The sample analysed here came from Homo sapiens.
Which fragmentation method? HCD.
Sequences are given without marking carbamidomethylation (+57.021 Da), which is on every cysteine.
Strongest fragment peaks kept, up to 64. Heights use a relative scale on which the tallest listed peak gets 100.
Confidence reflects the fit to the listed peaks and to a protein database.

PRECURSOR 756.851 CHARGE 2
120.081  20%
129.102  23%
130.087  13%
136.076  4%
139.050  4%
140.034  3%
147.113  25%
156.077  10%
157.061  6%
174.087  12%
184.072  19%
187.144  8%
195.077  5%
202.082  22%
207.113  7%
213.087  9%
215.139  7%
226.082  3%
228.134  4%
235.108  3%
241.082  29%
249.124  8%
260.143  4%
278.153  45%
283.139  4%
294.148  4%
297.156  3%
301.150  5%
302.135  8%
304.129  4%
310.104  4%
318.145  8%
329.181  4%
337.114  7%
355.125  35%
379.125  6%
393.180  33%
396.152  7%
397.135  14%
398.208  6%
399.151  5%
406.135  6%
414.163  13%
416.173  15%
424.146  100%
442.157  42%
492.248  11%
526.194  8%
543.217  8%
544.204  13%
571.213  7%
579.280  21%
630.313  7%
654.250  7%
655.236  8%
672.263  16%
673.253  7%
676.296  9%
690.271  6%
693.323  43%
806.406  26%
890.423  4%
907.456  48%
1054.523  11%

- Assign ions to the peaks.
  - y1 +K, 147.113
- y2 +M, 278.153
- y3 +D, 393.180
- y4 +V, 492.248
- y5 +S, 579.280
- y6 +N, 693.323
- y7 +I, 806.406
- y8 +T, 907.456
- y9 +F, 1054.523
- y1-H2O, 129.102
- y1-NH3, 130.087
- y2-H2O, 260.143
- y6-NH3, 676.296
- y8-NH3, 890.423
- b2-NH3, 241.082
- b3-NH3, 355.125
- b4-NH3, 442.157
- b6-NH3, 690.271
- internal NS-CO, 174.087
- internal NS-H2O, 184.072
- internal TI-CO, 187.144
- internal NS, 202.082
- internal SF-CO, 207.113
- internal TI, 215.139
- internal IN, 228.134
- internal SF, 235.108
- internal FT, 249.124
- internal NSV-H2O, 283.139
- internal NSV, 301.150
- internal SVD, 302.135
- internal TIN, 329.181
- immonium F, 120.081

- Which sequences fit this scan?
  QENSFTINSVDMK
Confidence: 99%
Other possibilities: none

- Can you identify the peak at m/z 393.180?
  The signal at m/z 393.180 corresponds to y3, namely the last 3 residues (DMK), charge 1+.

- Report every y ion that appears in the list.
  y1, y2, y3, y4, y5, y6, y7, y8 and y9.

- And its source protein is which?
  Platelet endothelial cell adhesion molecule (PECAM1, P16284), residues 28 to 40.